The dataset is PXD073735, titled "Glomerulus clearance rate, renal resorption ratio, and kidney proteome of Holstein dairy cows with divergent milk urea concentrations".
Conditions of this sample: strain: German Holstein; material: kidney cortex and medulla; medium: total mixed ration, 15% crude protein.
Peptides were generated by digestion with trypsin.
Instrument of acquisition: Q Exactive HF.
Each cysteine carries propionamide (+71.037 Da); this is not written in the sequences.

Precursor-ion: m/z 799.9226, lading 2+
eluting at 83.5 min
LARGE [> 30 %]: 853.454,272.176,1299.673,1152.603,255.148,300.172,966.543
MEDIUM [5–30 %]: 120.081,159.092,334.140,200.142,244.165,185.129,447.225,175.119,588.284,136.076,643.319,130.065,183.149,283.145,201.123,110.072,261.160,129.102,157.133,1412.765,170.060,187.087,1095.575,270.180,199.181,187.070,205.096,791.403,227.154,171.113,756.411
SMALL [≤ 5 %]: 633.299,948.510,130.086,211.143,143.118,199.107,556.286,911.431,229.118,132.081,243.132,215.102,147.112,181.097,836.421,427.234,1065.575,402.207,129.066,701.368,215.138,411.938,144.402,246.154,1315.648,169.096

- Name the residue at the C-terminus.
  R, arginine.

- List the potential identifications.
  WLFGELPLSYFAR
ID confidence: secure
Alternative assignments: none

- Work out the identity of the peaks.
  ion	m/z
imm(F)	120.08
imm(Y)	136.08
imm(W)	159.09
y(1)	175.12
int LP-28	183.15
int GE	187.07
int LS	201.12
int FG	205.10
int LP	211.14
int EL-28	215.14
int EL	243.13
y(2)	246.15
int LF	261.16
a(2)	272.18
b(2)	300.17
int FGE	334.14
y(7)(2+)	427.23
int LFGE	447.23
y(4)	556.29
b(5)	633.30
y(5)	643.32
y(6)	756.41
parent-17(2+)	791.40
y(7)-17	836.42
y(7)	853.45
y(8)	966.54
y(9)	1095.58
y(10)	1152.60
y(11)	1299.67
y(12)	1412.77

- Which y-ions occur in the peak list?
  y1, y2, y4, y5, y6, y7, y8, y9, y10, y11 and y12.

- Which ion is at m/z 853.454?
  The ion observed at m/z 853.454 is y(7). It represents the last 7 residues (PLSYFAR), charge 1+.

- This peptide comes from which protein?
  TBC1 domain family member 24 (TBC1D24, Q29RJ2), residues 215 to 227.